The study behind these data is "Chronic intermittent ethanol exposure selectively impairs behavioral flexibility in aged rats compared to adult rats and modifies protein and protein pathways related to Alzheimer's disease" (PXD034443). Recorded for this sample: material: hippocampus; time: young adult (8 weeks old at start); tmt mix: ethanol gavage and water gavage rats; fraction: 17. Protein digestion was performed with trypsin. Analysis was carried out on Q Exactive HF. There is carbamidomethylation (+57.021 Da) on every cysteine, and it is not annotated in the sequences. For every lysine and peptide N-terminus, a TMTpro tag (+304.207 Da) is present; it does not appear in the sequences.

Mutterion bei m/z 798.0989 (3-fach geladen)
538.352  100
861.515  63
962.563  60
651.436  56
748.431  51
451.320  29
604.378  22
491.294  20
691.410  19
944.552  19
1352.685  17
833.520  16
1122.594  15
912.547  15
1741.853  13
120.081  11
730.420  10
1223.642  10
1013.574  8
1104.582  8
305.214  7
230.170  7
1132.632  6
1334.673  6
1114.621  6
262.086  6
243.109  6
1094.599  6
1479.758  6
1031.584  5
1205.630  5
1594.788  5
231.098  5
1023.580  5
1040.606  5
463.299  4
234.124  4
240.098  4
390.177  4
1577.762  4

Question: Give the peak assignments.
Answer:
m/z 451.32: y1+ +K
m/z 538.35: y2+ +S
m/z 651.44: y3+ +I
m/z 912.55: y5+ +NF
m/z 1040.61: y6+ +Q
m/z 491.29: b1+ +W
m/z 604.38: b2+ +L
m/z 691.41: b3+ +S
m/z 748.43: b4+ +G
m/z 861.52: b5+ +L
m/z 962.56: b6+ +T
m/z 1122.59: b7+ +C
m/z 1223.64: b8+ +T
m/z 1352.69: b9+ +E
m/z 1594.79: b11+ +QN
m/z 1741.85: b12+ +F
m/z 1023.58: y6-NH3+
m/z 730.42: b4-H2O+
m/z 944.55: b6-H2O+
m/z 1104.58: b7-H2O+
m/z 1205.63: b8-H2O+
m/z 1334.67: b9-H2O+
m/z 1577.76: b11-NH3+
m/z 463.30: a1+
m/z 833.52: a5+
m/z 1094.60: a7+
m/z 231.10: int TE
m/z 243.11: int QN
m/z 262.09: int TC
m/z 390.18: int QNF
m/z 120.08: imm(F)
m/z 305.21: cleaved tag

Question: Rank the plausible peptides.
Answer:
  WLSGLTCTEQNFISK, high

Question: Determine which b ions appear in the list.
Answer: b1, b2, b3, b4, b5, b6, b7, b8, b9, b11 and b12.

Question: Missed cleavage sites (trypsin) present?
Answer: None.

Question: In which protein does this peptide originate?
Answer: S-formylglutathione hydrolase (Esd, B0BNE5), residues 50 to 64.